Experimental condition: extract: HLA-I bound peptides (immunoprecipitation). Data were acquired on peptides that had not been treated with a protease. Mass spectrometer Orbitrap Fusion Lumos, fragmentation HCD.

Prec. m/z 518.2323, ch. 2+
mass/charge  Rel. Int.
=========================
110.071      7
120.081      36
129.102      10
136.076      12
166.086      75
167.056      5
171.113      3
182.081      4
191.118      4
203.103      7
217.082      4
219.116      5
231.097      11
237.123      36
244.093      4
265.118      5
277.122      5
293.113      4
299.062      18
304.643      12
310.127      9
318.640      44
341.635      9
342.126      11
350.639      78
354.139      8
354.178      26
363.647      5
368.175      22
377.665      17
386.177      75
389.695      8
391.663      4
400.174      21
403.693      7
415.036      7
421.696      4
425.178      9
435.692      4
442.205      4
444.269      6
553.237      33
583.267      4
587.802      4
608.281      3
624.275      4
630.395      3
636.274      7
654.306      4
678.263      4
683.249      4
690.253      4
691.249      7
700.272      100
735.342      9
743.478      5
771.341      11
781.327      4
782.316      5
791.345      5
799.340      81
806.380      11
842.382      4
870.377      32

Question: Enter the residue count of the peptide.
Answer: Residues: 9.

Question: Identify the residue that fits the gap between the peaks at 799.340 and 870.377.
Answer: With a residue mass of 71.037, alanine (A) matches the gap of 71.037.

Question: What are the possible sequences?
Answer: SEHAQM[Oxidation]VAF
Estimated confidence: very strong, 99%
Next best: none found

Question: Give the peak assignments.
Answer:
166.09 y1+
237.12 y2+
217.08 b2+
354.14 b3+
425.18 b4+
553.24 b5+
277.12 b5++
700.27 b6+
350.64 b6++
799.34 b7+
400.17 b7++
870.38 b8+
435.69 b8++
636.27 b6-CH4SO+
683.25 b6-NH3+
341.64 b6-H2O++
342.13 b6-NH3++
735.34 b7-CH4SO+
781.33 b7-H2O+
782.32 b7-NH3+
391.66 b7-NH3++
806.38 b8-CH4SO+
771.34 a7+
842.38 a8+
171.11 int(VA)
110.07 Imm-H
120.08 Imm-F

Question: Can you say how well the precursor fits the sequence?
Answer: The calculated m/z is 518.2318, so the error is +0.9 ppm.

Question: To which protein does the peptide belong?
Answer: 3'-5' exoribonuclease HELZ2 (HELZ2, Q9BYK8), residues 309 to 317.

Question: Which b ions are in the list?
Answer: b2, b3, b4, b5, b6, b7 and b8.

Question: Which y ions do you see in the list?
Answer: y1 and y2.